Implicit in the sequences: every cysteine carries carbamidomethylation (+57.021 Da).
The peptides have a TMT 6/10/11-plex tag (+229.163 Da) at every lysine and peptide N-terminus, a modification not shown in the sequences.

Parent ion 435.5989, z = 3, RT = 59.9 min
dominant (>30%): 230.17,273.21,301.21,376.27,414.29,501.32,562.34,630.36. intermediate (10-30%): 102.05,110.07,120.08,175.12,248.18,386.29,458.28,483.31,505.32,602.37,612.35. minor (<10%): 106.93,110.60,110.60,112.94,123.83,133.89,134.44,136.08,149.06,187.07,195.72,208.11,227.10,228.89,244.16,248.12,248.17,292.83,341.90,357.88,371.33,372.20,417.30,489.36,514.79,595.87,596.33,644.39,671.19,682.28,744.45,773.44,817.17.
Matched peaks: [(376.27, "y1"), (505.32, "y2"), (562.34, "y3"), (301.21, "b1"), (414.29, "b2"), (501.32, "b3"), (630.36, "b4"), (244.16, "y2-18^2+"), (483.31, "b3-18"), (612.35, "b4-18"), (273.21, "a1"), (386.29, "a2"), (602.37, "a4"), (187.07, "internal GE"), (102.05, "immonium E"), (230.17, "intact tag")]
Leading candidate: AISELGEK
Assignment confidence: 99%
Modified residues: only the fixed ones | Elemental formula: C52[13C]8H103N11[15N]2O18 | Mass error: -0.3 ppm | Explained intensity: 70% | Backbone bonds with an ion: 7 of 7 | From protein: Dihydrolipoyllysine-residue succinyltransferase component of 2-oxoglutarate dehydrogenase complex, mitochondrial (DLST, A0ABI8ACZ6)

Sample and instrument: The sample was taken from Felis catus. Digest: trypsin. The measurements were made on Orbitrap Fusion Lumos.